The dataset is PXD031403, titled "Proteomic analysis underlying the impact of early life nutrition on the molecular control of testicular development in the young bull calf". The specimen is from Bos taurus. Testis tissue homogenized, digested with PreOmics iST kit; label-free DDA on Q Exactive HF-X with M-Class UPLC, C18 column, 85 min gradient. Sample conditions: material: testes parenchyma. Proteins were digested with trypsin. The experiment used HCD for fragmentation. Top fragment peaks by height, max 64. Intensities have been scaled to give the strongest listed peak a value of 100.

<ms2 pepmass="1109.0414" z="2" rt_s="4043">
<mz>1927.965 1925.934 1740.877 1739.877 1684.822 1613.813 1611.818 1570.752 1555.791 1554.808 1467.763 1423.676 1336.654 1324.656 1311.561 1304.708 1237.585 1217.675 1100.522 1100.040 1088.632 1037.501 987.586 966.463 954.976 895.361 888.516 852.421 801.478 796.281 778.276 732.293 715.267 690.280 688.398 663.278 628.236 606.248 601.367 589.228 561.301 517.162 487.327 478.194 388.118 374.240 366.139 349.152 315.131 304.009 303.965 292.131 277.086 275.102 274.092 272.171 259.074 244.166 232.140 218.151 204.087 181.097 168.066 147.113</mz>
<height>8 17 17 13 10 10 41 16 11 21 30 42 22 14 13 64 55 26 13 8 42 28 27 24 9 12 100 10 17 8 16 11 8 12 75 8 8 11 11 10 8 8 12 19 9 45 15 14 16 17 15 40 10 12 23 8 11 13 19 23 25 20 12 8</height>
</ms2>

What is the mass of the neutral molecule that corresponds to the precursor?
It is 2216.068 Da, since (m/z − 1.00728) × 2 gives that value.

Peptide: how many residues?
21 residues.

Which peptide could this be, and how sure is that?
YQGEQGSYSETVSISNLGVAK (prob. 99%)

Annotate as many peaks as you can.
147.113 = y1 | 218.151 = y2 | 275.102 = b2-NH3 | 292.131 = b2 | 315.131 = internal QGE | 349.152 = b3 | 374.240 = y4 | 478.194 = b4 | 487.327 = y5 | 589.228 = b5-NH3 | 601.367 = y6 | 606.248 = b5 | 663.278 = b6 | 688.398 = y7 | 732.293 = b7-H2O | 801.478 = y8 | 888.516 = y9 | 895.361 = b8-H2O | 954.976 = y19-NH3^2+ | 987.586 = y10 | 1088.632 = y11 | 1100.040 = precursor-H2O^2+ | 1100.522 = precursor-NH3^2+ | 1217.675 = y12 | 1304.708 = y13 | 1311.561 = b12-H2O | 1467.763 = y14 | 1554.808 = y15 | 1611.818 = y16 | 1739.877 = y17 | 1740.877 = y17 M+1 | 1925.934 = y19
Likely co-fragmented peptide: EM(ox)EENFSVEAANYQDTIGR, charge 2, m/z 1109.98; its peaks: 232.140 = y2 | 277.086 = b2 | 561.301 = y5 | 796.281 = b6 | 852.421 = y7 | 966.463 = y8 | 1037.501 = y9 | 1237.585 = y11 | 1336.654 = y12 | 1423.676 = y13 | 1570.752 = y14